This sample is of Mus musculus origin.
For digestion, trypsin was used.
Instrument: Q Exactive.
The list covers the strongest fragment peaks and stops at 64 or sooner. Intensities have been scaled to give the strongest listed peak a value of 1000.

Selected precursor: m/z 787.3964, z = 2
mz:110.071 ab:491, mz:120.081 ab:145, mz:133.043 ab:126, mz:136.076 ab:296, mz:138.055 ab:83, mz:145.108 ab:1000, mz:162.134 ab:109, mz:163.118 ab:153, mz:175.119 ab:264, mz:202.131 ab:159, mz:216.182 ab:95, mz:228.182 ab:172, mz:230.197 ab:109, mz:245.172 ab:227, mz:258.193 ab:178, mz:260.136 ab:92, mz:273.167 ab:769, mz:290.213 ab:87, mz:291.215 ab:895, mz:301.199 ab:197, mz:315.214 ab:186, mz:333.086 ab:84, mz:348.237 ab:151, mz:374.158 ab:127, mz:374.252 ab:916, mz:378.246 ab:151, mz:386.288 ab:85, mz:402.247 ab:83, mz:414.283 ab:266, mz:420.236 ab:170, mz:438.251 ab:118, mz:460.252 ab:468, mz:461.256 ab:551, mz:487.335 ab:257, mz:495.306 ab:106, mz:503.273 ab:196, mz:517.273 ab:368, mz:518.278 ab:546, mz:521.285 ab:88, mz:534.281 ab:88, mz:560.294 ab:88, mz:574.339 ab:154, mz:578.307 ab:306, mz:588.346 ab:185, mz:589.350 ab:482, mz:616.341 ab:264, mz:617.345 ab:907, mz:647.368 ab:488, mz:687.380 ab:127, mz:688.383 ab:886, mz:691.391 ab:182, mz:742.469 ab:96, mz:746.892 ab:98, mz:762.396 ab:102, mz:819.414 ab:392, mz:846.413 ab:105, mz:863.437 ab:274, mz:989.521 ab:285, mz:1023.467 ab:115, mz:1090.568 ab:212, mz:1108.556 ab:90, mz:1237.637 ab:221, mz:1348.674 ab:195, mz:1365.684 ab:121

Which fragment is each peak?
120.081,immonium F
133.043,immonium C(cam)
145.108,whole tag
245.172,a1
273.167,b1
291.215,y1
333.086,int(GDC[+57.0215])
374.252,y2-CH4SO
420.236,b2
438.251,y2
487.335,y3-CH4SO
503.273,b3-H2O
521.285,b3
560.294,b4-H2O
578.307,b4
647.368,y4-CH4SO
691.391,b5
762.396,y5-CH4SO
819.414,y6-CH4SO
846.413,b7-NH3
863.437,b7
989.521,y8-CH4SO
1023.467,b8
1090.568,y9-CH4SO
1237.637,y10-CH4SO

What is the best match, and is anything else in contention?
[+144.1021]-QFTGLGDC[+57.0215]IM[+15.9949]K[+144.1021]
Estimated confidence: 0.90